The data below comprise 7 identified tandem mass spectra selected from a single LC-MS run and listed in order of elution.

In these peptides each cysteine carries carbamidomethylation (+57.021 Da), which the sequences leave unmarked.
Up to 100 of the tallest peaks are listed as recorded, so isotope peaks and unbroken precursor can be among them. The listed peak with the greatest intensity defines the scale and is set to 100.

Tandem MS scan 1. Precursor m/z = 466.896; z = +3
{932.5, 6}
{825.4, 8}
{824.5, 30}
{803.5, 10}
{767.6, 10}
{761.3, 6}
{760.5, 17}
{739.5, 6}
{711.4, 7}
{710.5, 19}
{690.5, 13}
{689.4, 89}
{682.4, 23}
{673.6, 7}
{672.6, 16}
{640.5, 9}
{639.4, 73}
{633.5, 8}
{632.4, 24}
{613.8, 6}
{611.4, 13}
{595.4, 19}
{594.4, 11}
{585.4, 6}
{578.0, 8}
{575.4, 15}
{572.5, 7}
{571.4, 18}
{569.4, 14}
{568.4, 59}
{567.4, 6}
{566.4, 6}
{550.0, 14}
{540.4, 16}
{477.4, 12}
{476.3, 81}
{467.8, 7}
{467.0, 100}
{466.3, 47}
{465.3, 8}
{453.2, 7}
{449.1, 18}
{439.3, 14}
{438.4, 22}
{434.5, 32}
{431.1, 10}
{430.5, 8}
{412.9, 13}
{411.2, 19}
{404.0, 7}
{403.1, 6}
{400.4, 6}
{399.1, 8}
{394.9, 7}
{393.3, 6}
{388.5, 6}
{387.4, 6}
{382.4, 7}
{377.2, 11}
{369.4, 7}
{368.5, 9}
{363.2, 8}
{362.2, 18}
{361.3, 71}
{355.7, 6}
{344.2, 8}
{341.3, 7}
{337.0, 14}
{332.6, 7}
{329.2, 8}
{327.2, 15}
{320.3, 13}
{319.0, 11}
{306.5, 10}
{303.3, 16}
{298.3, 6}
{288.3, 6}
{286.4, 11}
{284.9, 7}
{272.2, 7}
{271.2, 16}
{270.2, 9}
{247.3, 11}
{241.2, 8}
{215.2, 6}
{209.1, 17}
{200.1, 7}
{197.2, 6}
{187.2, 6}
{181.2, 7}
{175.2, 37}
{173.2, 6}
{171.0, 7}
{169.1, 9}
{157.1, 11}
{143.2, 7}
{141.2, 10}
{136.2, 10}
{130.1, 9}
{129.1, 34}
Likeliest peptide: GGRPAEAAGGVN[+0.9840]GER
Reliability: 98%
Close rivals: none close
Protein match: Exopolyphosphatase (DR_A0185, Q9RYW9)
Explained peaks:
mz,ion
689.4,y7
476.3,y4
639.4,b7
361.3,y3
568.4,b6
175.2,y1
824.5,b10
632.4,y6
710.5,b8
362.2,y3+i
760.5,y8
271.2,b3
575.4,y5
569.4,b6+i
320.3,b7^2
412.9,b10^2
690.5,y7+i
477.4,y4+i
136.2,b3^2
767.6,b9
640.5,b7+i
633.5,y6+i
344.2,y3-NH3
825.4,b10+i
711.4,b8+i
181.2,y3^2
284.9,b6^2
288.3,y5^2
355.7,b8^2
761.3,y8+i

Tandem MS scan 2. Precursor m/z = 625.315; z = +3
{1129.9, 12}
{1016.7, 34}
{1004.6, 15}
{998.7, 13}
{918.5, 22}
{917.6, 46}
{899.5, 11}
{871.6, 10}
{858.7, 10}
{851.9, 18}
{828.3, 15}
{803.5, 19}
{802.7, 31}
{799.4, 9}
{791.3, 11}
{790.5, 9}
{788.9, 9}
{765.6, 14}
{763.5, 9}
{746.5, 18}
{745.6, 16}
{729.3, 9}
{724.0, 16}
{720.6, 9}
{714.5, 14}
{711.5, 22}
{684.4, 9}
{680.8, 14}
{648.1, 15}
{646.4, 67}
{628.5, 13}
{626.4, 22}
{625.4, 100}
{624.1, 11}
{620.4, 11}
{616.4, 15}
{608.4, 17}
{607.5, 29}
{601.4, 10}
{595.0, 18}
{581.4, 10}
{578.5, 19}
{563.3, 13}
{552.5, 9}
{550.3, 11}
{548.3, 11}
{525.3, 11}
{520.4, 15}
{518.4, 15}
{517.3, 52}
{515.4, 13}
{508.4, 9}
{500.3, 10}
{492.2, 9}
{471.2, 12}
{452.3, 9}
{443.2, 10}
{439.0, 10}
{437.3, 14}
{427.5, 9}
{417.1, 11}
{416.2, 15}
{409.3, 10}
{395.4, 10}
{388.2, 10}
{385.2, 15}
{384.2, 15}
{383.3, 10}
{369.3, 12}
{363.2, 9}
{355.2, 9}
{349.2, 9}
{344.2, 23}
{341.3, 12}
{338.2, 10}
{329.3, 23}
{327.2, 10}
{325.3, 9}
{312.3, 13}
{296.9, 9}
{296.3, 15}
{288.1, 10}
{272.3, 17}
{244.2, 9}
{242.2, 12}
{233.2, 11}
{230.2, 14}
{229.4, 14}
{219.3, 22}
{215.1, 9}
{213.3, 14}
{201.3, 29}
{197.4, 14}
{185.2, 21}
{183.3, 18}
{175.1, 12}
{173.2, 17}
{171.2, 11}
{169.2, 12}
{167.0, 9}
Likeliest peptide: LSLNSPVM[+15.9949]VN[+0.9840]GVETSPGR
Reliability: 98%
Close rivals: none close
Protein match: DNA-directed RNA polymerase subunit beta' (rpoC, Q9RVW0)
Explained peaks:
mz,ion
646.4,y6
517.3,y5
917.6,y9
1016.7,y10
802.7,y8
201.3,b2
329.3,y3
918.5,y9+i
711.5,b7
803.5,y8+i
745.6,y7
724.0,y14^2
518.4,y5+i
416.2,y4
680.8,y13^2
515.4,b5
628.5,y6-H2O
175.1,y1
858.7,b8

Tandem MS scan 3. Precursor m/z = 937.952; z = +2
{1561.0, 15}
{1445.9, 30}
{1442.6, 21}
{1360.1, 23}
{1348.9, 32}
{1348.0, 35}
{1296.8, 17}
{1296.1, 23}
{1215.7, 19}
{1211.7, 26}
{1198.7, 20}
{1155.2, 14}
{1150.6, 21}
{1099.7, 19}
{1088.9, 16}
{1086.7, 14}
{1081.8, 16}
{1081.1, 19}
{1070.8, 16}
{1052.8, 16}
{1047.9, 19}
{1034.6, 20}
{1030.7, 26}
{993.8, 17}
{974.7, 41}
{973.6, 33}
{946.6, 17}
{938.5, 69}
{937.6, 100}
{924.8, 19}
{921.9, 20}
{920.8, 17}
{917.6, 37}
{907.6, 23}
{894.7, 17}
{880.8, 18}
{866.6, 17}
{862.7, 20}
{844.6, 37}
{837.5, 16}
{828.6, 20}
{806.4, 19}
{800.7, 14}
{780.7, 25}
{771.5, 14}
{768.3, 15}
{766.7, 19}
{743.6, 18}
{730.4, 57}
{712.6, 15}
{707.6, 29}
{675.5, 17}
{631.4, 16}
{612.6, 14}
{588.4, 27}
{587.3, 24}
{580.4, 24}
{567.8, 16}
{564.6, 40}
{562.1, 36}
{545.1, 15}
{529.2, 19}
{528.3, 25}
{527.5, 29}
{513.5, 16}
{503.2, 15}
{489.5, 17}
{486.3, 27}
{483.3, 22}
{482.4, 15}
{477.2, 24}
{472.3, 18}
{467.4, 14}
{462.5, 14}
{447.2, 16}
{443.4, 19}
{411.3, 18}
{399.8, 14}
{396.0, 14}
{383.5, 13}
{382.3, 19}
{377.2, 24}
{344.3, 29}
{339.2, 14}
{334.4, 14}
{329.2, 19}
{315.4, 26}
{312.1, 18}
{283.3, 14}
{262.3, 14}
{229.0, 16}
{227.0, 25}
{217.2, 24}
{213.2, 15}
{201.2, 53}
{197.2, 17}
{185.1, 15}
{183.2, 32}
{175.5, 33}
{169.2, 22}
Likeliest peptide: LSEVVMELENPQQSDR at M+1
Reliability: 99%
Close rivals: none close
Protein match: Uncharacterized protein (DR_A0141, Q9RZ12)
Explained peaks:
mz,ion
730.4,y6
201.2,b2
844.6,y7
973.6,y8
175.5,y1
183.2,b2-H2O
1445.9,y12
1030.7,b9
377.2,y3
1215.7,y10
411.3,b4-H2O
837.5,y14^2
631.4,a6
712.6,y6-H2O
1086.7,y9

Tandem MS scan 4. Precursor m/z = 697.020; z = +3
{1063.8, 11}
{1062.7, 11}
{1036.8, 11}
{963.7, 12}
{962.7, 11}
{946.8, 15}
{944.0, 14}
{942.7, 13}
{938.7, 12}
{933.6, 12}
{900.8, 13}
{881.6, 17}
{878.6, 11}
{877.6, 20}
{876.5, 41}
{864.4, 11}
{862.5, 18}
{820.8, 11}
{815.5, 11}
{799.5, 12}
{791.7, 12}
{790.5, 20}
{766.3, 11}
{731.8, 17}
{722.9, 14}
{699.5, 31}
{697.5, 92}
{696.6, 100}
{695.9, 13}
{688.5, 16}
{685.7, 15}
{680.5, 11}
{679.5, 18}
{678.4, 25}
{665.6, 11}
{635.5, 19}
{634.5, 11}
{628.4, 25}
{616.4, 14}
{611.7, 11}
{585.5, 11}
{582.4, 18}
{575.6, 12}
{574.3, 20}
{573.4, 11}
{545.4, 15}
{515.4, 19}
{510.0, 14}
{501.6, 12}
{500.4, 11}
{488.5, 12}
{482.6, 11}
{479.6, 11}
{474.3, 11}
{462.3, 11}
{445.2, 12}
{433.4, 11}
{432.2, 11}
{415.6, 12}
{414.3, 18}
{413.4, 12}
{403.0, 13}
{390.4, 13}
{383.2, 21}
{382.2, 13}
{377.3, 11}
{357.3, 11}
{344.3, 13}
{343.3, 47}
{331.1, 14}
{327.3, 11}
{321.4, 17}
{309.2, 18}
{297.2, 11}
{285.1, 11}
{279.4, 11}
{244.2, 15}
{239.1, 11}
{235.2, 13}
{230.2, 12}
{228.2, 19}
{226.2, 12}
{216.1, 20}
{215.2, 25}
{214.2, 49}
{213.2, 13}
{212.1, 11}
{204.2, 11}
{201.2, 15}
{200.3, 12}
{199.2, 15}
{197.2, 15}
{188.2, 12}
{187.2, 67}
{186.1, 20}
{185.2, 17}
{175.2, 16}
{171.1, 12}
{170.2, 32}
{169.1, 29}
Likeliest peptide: VNLSDM[+15.9949]HSVFNEALTAPVK at M+1
Reliability: 99%
Close rivals: none close
Protein match: Aconitate hydratase A (acn, Q9RTN7)
Explained peaks:
mz,ion
214.2,b2
343.3,y3
699.5,y7
628.4,y6
186.1,a2
515.4,y5
414.3,y4 or b4
881.6,y16^2
197.2,b2-NH3
545.4,y10^2
327.3,b3
500.4,b9^2

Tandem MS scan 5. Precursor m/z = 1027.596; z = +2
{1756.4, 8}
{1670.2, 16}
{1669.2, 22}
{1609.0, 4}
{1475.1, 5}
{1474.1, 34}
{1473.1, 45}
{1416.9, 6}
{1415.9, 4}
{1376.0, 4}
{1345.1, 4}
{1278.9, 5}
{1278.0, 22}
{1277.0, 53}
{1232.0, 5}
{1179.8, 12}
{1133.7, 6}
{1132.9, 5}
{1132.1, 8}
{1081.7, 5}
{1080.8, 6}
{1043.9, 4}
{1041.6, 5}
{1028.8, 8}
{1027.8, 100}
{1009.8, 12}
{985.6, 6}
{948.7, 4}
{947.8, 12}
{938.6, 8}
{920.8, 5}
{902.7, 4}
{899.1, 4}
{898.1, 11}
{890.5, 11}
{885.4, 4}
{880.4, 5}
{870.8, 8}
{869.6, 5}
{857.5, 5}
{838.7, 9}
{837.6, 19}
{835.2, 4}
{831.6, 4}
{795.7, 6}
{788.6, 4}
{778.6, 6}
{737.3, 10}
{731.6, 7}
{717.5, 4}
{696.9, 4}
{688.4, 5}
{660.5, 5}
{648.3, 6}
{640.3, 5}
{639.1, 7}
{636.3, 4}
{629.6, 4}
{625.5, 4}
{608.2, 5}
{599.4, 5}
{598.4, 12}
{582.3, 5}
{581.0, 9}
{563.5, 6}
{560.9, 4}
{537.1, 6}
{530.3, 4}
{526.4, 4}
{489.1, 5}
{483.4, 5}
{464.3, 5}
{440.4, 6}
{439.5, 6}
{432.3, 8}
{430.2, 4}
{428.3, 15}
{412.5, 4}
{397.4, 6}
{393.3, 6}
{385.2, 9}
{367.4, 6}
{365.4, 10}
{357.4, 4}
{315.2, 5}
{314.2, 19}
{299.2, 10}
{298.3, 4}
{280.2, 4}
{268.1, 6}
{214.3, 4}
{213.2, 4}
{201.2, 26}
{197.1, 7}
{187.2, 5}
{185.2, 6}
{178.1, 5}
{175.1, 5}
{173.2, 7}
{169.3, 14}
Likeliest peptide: TVIAPVPVPVAATPAAPAAPSR at M+1
Reliability: 99%
Close rivals: none close
Protein match: Uncharacterized protein (DR_0903, Q9RVW8)
Explained peaks:
mz,ion
1277.0,y14
1473.1,y16
1474.1,y16+i
201.2,b2
1669.2,y18
1278.0,y14+i
314.2,b3
837.6,y9
1670.2,y18+i
1179.8,y13
598.4,y6
1009.8,y11
737.3,y16^2
385.2,b4
838.7,y9+i
938.6,y10
870.8,y19^2
639.1,y14^2
173.2,a2
563.5,b6-H2O
367.4,b4-H2O
1080.8,y12
599.4,y6+i
464.3,b5-H2O
175.1,y1
1081.7,y12+i
660.5,b7-H2O
483.4,y5-H2O
412.5,y4-H2O
357.4,a4
835.2,y18^2
1376.0,y15
430.2,y4

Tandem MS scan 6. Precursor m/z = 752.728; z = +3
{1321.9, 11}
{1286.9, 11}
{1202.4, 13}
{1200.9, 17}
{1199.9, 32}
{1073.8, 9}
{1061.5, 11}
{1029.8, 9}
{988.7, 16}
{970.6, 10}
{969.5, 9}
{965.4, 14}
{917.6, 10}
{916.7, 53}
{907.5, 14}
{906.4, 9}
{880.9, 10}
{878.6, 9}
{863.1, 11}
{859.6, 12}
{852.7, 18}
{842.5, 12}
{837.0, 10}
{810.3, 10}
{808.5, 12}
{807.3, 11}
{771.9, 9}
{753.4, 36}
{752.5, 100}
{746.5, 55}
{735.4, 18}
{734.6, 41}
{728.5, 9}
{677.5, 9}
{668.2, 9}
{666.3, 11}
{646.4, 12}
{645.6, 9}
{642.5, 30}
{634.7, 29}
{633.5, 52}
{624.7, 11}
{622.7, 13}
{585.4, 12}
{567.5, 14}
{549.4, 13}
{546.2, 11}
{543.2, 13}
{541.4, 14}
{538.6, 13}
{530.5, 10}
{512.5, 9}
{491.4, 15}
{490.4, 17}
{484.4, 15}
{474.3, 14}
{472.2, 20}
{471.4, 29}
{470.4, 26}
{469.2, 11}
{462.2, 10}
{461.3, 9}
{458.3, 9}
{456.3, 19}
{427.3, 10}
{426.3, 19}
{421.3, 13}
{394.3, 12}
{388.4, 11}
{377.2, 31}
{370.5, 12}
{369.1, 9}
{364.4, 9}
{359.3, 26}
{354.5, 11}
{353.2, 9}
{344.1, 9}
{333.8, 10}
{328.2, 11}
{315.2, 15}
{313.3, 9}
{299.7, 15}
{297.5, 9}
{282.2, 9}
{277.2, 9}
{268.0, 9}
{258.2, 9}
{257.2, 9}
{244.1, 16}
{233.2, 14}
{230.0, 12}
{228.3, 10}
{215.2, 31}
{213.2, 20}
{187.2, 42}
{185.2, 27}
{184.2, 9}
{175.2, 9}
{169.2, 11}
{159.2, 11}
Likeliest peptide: DVLDQAAQQSPDAGLIYPVVR at M+1
Reliability: 99%
Close rivals: none close
Protein match: MobA-like NTP transferase domain-containing protein (DR_2329, Q9RS00)
Explained peaks:
mz,ion
746.5,y6
916.7,y8
633.5,y5
187.2,a2 or y3^2
1199.9,y11
215.2,b2
642.5,b6
470.4,y4
1200.9,y11+i
859.6,y7
1286.9,y12
917.6,y8+i
175.2,y1
257.2,y2-NH3

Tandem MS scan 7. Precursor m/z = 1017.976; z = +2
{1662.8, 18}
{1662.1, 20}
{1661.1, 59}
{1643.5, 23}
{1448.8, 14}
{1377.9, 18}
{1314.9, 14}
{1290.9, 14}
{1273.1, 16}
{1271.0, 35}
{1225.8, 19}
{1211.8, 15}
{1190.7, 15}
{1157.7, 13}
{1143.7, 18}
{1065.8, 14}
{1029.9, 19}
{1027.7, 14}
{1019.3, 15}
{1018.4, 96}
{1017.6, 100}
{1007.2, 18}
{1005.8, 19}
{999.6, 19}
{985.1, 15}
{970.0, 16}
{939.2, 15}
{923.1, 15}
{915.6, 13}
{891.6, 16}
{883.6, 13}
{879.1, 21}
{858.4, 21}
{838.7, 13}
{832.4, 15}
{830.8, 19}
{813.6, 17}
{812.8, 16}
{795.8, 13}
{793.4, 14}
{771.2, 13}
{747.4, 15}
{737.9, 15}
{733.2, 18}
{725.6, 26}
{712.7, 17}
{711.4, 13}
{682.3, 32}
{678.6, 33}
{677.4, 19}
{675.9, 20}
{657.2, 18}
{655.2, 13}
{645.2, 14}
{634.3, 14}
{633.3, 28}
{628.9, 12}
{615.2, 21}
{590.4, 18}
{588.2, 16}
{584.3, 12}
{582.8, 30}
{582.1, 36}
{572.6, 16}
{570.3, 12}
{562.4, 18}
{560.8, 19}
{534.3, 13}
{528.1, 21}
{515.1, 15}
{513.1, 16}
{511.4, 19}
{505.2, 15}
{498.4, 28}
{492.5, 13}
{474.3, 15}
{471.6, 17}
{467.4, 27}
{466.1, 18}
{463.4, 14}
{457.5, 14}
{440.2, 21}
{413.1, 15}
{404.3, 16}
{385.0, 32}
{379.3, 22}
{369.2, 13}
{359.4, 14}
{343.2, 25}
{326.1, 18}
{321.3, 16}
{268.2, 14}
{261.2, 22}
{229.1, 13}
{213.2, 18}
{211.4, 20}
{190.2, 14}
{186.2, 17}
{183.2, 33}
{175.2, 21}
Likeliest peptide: LPYPDASFDAVTCAFGFR at M+1
Reliability: 99%
Close rivals: none close
Protein match: Demethylmenaquinone methyltransferase (menG, Q9RRT0)
Explained peaks:
mz,ion
183.2,a2
379.3,y3
858.4,y7
175.2,y1
1143.7,y10
572.6,y10^2
891.6,b8
1448.8,y13

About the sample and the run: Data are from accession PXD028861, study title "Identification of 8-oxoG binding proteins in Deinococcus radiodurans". Taxonomy: Deinococcus radiodurans R1 = ATCC 13939 = DSM 20539. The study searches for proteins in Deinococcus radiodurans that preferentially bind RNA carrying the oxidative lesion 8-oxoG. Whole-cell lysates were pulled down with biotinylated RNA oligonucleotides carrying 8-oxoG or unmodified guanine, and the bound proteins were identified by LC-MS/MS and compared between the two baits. The digestion used trypsin. Frag. method: HCD. Fragment masses are of low resolution, good to about 0.5 m/z.